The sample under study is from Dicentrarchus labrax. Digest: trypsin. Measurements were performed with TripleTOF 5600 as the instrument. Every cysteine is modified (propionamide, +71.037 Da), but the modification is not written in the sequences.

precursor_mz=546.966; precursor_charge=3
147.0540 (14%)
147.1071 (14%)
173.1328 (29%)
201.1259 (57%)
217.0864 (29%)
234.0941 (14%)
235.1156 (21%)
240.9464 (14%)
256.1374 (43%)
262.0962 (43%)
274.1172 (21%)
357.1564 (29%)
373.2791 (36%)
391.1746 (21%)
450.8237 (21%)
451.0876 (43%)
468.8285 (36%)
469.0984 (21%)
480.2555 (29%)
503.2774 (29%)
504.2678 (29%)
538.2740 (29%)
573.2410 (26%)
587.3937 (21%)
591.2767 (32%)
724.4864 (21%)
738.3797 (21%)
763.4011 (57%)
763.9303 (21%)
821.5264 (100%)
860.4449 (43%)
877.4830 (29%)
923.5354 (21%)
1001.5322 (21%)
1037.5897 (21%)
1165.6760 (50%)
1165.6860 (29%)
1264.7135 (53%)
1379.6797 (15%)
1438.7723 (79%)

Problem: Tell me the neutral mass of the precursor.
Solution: Evaluating 3 × (m/z − 1.00728) gives 1637.876 Da.

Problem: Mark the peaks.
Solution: y3 = 373.2791 | y7 = 821.5264 | y10 = 1165.6760 | y11 = 1264.7135 | y12 = 1438.7723 | y13(2+) = 763.4011 | b2 = 201.1259 | b12 = 1379.6797 | b3-18 = 357.1564 | b13-17(2+) = 738.3797

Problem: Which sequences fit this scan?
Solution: {"ISCVENTPHLTILK": "firm"}

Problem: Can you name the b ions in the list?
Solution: b2 and b12.